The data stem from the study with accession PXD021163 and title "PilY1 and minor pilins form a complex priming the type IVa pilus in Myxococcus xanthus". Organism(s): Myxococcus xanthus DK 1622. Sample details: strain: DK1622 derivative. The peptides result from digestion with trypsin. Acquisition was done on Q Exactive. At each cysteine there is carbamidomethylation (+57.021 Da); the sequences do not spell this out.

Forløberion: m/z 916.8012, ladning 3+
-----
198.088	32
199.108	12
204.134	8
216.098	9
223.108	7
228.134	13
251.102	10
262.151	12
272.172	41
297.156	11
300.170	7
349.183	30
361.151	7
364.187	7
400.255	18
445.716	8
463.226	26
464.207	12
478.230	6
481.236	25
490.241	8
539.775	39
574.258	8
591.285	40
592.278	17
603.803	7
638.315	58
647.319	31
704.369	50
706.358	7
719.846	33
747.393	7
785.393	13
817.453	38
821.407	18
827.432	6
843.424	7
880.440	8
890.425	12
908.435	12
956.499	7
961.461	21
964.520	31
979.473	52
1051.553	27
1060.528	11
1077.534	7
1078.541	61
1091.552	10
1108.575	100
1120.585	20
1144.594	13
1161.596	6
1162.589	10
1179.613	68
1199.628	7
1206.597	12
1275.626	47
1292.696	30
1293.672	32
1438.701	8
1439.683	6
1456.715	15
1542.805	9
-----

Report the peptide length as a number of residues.
It has 26 residues.

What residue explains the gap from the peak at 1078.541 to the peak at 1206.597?
The spacing of 128.056 matches glutamine (Q), whose residue mass is 128.059.

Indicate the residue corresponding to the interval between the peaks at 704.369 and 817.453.
The residue mass of leucine or isoleucine (L/I) is 113.084, which matches the gap of 113.084.

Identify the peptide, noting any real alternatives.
{"TPPPADELSAVQSYLAGSFLLQNSSR": "98%"}

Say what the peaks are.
{"internal-QS-H2O": 198.09, "b2": 199.11, "internal-QS": 216.10, "internal-SY-CO": 223.11, "internal-VQ": 228.13, "internal-SY": 251.10, "y2": 262.15, "y3": 349.18, "internal-SYL": 364.19, "y4": 463.23, "internal-VQSY": 478.23, "y5-NH3": 574.26, "y5": 591.29, "y6": 704.37, "y7": 817.45, "b8": 821.41, "a9": 880.44, "b9-H2O": 890.43, "b9": 908.44, "b10-H2O": 961.46, "y8": 964.52, "b10": 979.47, "y9": 1051.55, "b11-H2O": 1060.53, "b11": 1078.54, "y10-NH3": 1091.55, "y10": 1108.58, "y11-H2O": 1161.60, "y11-NH3": 1162.59, "y11": 1179.61, "b12": 1206.60, "y12": 1292.70, "y14": 1542.81}

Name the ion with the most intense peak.
Ion: y10. m/z: 1108.575. Corresponds to the last 10 residues (GSFLLQNSSR), charge 1+.

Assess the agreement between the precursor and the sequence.
From the calculated m/z, 916.7995, an error of +1.9 ppm follows.